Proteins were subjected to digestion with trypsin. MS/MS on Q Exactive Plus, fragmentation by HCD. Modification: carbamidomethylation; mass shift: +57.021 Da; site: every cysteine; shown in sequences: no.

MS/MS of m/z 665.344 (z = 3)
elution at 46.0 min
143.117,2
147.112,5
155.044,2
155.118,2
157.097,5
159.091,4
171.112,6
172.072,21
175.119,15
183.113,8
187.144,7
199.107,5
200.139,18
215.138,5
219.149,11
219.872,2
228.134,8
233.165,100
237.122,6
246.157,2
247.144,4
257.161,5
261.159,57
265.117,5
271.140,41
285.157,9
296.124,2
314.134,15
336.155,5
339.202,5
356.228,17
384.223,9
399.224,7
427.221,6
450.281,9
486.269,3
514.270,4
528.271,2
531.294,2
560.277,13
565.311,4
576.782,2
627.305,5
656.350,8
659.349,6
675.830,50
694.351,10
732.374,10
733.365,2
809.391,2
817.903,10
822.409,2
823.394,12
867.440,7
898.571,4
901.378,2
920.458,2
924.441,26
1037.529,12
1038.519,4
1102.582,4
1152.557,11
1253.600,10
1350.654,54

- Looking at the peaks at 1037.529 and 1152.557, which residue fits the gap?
  They sit 115.028 apart, and that matches aspartate (D) (residue mass 115.027).

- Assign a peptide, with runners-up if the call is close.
  #1 LFVGNLPTDITEEDFKR (99%)

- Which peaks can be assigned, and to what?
  157.097 internal VG, 171.112 internal PT-CO, 172.072 internal GN, 175.119 y1, 187.144 internal IT-CO, 199.107 internal PT, 200.139 internal NL-CO, 215.138 internal IT, 219.149 internal FV-CO, 228.134 internal NL, 233.165 a2, 247.144 internal FV, 261.159 b2, 271.140 internal VGN, 285.157 internal GNL, 296.124 internal PTD-H2O, 314.134 internal PTD, 384.223 internal VGNL, 427.221 internal LPTD, 450.281 y3, 514.270 b5-NH3, 531.294 b5, 565.311 y4, 576.782 y9++, 627.305 y10++, 659.349 p-H2O+++, 675.830 y11++, 694.351 y5, 732.374 y12++, 809.391 y14-NH3++, 817.903 y14++, 823.394 y6, 867.440 y15++, 924.441 y7, 1037.529 y8, 1152.557 y9, 1253.600 y10, 1350.654 y11

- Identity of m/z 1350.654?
  The m/z 1350.654 peak is y11, meaning the last 11 residues (PTDITEEDFKR), charge 1+.

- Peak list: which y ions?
  y1, y3, y4, y5, y6, y7, y8, y9, y10, y11, y12, y14 and y15.

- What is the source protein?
  Paraspeckle component 1 (PSPC1, Q8WXF1), residues 84 to 100.

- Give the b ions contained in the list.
  b2 and b5.